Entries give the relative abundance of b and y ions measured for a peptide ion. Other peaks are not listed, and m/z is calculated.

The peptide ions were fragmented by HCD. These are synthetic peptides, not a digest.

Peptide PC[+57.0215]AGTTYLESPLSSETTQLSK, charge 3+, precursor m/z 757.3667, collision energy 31
147.113	999	y1
234.145	174	y2
258.091	170	b2
329.128	334	b3
347.229	195	y3
487.197	158	b5
576.335	40	y5
588.245	131	b6
595.817	159	y11^2+
677.383	139	y6
751.308	713	b7
806.425	107	y7
892.452	17	y16^2+
893.457	236	y8
971.486	35	y18^2+
993.435	169	b9
1007.005	63	y19^2+
1080.467	234	b10
1093.573	252	y10
1190.626	172	y11
1277.658	56	y12
1464.667	19	b14
1795.805	31	b17

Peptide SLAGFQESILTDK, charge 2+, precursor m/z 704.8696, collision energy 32
147.113	152	y1
201.123	999	b2
262.140	197	y2
272.160	329	b3
329.182	173	b4
363.187	274	y3
403.219	30	y7^2+
467.248	6	y8^2+
476.271	251	y4
540.782	64	y9^2+
569.293	89	y10^2+
589.356	164	y5
604.309	24	b6
604.812	8	y11^2+
676.388	181	y6
733.352	40	b7
805.430	323	y7
820.384	13	b8
933.489	317	y8
1080.557	117	y9
1137.579	205	y10
1208.616	290	y11
1262.626	10	b12

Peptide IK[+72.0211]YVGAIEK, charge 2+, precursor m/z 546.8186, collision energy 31
147.113	392	y1
259.153	38	y5^2+
276.155	220	y2
314.207	527	b2
317.184	17	b5^2+
389.239	95	y3
409.245	3	b7^2+
460.277	51	y4
477.271	256	b3
490.277	183	y8^2+
517.298	275	y5
616.366	314	y6
704.398	85	b6
779.430	999	y7
979.546	254	y8

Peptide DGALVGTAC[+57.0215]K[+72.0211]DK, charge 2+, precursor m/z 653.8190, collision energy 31
147.113	46	y1
173.056	223	b2
244.093	999	b3
262.140	33	y2
357.177	383	b4
397.689	6	y6^2+
426.200	4	y7^2+
456.245	43	b5
462.256	102	y3
513.267	4	b6
567.795	4	y10^2+
614.314	1	b7
693.324	63	y5
851.393	81	y7
1191.604	6	y11

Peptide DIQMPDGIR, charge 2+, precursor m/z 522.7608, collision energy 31
175.119	207	y1
229.118	407	b2
279.156	248	y5^2+
288.203	7	y2
344.676	14	y6^2+
345.224	428	y3
357.177	304	b3
408.705	17	y7^2+
460.251	56	y4
488.217	11	b4
557.304	999	y5
585.270	13	b5
688.345	501	y6
816.403	367	y7
870.403	5	b8

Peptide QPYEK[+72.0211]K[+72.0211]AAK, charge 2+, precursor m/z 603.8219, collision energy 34
147.113	735	y1
218.150	669	y2
226.119	27	b2
289.187	632	y3
345.213	8	y5^2+
389.182	19	b3
409.735	20	y6^2+
459.732	9	b6^2+
489.303	839	y4
491.266	109	y7^2+
518.225	88	b4
539.793	151	y8^2+
689.419	999	y5
818.462	751	y6
918.457	12	b6
981.525	967	y7
1060.531	110	b8
1078.578	65	y8

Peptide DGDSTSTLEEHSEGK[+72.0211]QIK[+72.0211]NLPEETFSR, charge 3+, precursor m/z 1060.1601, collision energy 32
173.056	213	b2
175.119	138	y1
262.151	14	y2
288.083	184	b3
375.115	114	b4
409.219	166	y3
433.206	90	y7^2+
563.194	45	b6
630.255	20	b12^2+
639.310	104	y5
646.828	269	y10^2+
664.242	103	b7
703.370	62	y11^2+
777.326	10	b8
823.345	76	b15^2+
865.405	999	y7
867.457	22	y13^2+
887.374	67	b16^2+
906.369	176	b9
960.489	47	y15^2+
978.489	168	y8
1004.005	185	y16^2+
1092.532	424	y9
1157.538	121	b20^2+
1292.648	368	y10
1352.159	31	y22^2+
1388.545	30	b13
1405.732	11	y11
1459.165	15	b25^2+
1533.791	35	y12
1790.928	16	y14
1886.825	16	b17

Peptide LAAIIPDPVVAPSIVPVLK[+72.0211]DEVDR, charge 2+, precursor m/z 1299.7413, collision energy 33
175.119	132	y1
185.128	266	b2
256.166	999	b3
290.146	17	y2
369.250	765	b4
389.214	22	y3
482.334	86	b5
518.257	178	y4
579.386	14	b6
633.284	38	y5
769.925	19	y13^2+
833.400	45	y6
946.484	44	y7
953.038	18	y17^2+
1142.605	382	y9
1241.674	134	y10
1354.758	15	y11
1441.790	62	y12
1538.842	813	y13
1609.880	403	y14
1708.948	144	y15
1905.069	346	y17

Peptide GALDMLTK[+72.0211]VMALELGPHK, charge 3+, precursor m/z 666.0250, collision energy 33
129.066	145	b2
147.113	71	y1
242.150	127	b3
284.172	61	y2
357.177	154	b4
381.224	190	y3
432.751	35	y8^2+
438.246	422	y4
488.217	70	b5
551.330	278	y5
647.863	40	y11^2+
680.373	248	y6
698.387	125	y12^2+
754.929	65	y13^2+
793.457	329	y7
864.494	604	y8
995.534	999	y9
1094.603	670	y10
1294.719	224	y11
1395.766	227	y12